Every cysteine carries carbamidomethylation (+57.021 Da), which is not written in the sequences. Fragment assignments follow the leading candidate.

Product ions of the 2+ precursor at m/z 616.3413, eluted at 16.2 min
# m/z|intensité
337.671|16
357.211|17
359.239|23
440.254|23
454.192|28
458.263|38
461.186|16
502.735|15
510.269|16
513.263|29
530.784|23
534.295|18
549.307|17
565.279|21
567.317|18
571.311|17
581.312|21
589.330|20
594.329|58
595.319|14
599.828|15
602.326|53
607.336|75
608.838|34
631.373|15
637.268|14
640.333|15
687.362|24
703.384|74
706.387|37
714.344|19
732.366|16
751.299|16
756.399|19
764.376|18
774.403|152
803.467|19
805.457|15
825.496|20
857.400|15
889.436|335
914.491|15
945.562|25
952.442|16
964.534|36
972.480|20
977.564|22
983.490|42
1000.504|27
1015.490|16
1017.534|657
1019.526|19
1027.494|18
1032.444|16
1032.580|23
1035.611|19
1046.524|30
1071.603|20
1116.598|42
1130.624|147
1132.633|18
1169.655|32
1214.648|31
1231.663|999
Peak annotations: y3 +AIR at 359.239, y5 +NE at 602.326, y6 +T at 703.384, y7 +A at 774.403, y8 +D at 889.436, y9 +K at 1017.534, y10 +L at 1130.624, b4 at 458.263, y7-H2O at 756.399, y9-NH3 at 1000.504, b4-H2O at 440.254, precursor-H2O^2 at 607.336, precursor at 1231.663, int(LKD) at 357.211
Proposed peptide: TLKDATNEAIR
Probability: 0.99
Alternative assignments: none
Formula: C51H90N16O19
Mass error: +9.1 ppm
Intensity explained: 71%
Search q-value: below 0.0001
Measured neutral mass: 1230.668 Da
Residues whose order the peaks leave open: N7-E8, A9-R11

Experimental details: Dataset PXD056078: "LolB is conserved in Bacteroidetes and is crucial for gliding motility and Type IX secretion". Organism of origin: Flavobacterium johnsoniae. Digestion: trypsin. Which instrument? timsTOF Pro.